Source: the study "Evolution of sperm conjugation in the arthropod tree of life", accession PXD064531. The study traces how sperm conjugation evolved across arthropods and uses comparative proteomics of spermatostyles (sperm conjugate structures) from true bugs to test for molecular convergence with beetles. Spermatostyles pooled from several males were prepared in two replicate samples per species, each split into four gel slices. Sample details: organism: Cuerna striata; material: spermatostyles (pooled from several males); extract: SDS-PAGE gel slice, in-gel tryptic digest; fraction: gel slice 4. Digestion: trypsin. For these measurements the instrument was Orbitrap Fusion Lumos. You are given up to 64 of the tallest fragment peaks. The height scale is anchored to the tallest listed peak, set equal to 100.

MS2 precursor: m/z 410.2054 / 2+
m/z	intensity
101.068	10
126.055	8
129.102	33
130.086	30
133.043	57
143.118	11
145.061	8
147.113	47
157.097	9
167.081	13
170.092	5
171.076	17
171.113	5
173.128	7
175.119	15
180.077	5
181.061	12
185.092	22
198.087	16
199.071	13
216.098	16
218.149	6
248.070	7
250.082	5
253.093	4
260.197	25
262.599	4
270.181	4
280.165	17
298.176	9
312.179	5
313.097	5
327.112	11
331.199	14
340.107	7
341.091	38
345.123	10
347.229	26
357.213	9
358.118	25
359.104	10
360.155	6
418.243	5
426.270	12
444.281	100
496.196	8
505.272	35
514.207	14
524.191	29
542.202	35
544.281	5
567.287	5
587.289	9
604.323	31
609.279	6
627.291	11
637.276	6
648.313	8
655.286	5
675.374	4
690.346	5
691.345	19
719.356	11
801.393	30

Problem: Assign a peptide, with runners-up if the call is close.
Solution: QSC(cam)PSIK
Probability correct: 99%

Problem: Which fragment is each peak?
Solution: y1-H2O = 129.102 | y1-NH3 = 130.086 | Imm-C(cam) = 133.043 | y1 = 147.113 | int PS-CO = 157.097 | int PS-H2O = 167.081 | int PS = 185.092 | b2-H2O = 198.087 | b2-NH3 = 199.071 | b2 = 216.098 | int SC(cam) = 248.070 | y2 = 260.197 | int PSI-H2O = 280.165 | int PSI = 298.176 | int SC(cam)P-H2O = 327.112 | int SC(cam)P = 345.123 | y3 = 347.229 | b3-H2O = 358.118 | b3-NH3 = 359.104 | y4-H2O = 426.270 | y4 = 444.281 | b5-H2O = 542.202 | y5-NH3 = 587.289 | b6-H2O = 655.286 | y6 = 691.345

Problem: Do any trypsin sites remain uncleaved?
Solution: No missed cleavages.

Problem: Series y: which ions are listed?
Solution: y1, y2, y3, y4 and y6.

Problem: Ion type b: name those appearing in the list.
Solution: b2.